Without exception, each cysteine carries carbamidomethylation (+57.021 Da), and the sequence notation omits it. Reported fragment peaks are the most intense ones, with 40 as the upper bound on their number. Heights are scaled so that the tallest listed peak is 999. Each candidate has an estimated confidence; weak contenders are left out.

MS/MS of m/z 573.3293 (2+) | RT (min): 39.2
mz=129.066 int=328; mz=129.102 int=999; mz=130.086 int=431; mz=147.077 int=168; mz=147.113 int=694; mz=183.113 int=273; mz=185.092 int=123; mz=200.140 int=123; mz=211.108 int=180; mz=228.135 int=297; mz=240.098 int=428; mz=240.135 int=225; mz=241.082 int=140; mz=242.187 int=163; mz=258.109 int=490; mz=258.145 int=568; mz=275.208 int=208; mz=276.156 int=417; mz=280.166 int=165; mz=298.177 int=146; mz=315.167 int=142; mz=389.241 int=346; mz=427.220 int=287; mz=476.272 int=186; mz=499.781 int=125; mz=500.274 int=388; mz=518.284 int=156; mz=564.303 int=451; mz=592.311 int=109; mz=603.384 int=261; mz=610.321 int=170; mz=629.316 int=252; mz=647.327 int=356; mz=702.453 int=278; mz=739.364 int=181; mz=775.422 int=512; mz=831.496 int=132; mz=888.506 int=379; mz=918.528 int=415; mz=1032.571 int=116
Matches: {"LNSEVTNIKK": 0.99}
Modified residues: none | Elemental formula: C49H88N14O17 | Theoretical neutral mass: 1144.6452 Da | From protein: FAD dependent oxidoreductase (glpO, D5RC44) | Protein's organism: Fusobacterium nucleatum | Precursor neutral mass: 1144.644 Da
Peak assignments: y1-18 129.102, y1-17 130.086, y1 147.113, a2 200.140, b2-17 211.108, b2 228.135, y2 275.208, b3 315.167, b9^2+ 500.274, y5 603.384, y6 702.453, y7 831.496, y8 918.528, y9 1032.571
Another precursor seems to contribute: EQIKEEIEK/2 at m/z 573.31, with b2 258.109, y2 276.156, y3 389.241, y4 518.284, y5 647.327, y6 775.422, y7 888.506

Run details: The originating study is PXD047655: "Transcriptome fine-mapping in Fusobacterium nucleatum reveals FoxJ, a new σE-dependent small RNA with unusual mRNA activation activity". Organism(s): Fusobacterium nucleatum subsp. nucleatum ATCC 23726. Conditions of this sample: strain: ATCC 23726; material: cells; genome: NZ_CP028109.1. The proteins had been digested by trypsin. Tandem mass spectra were obtained on Orbitrap Fusion by means of HCD fragmentation.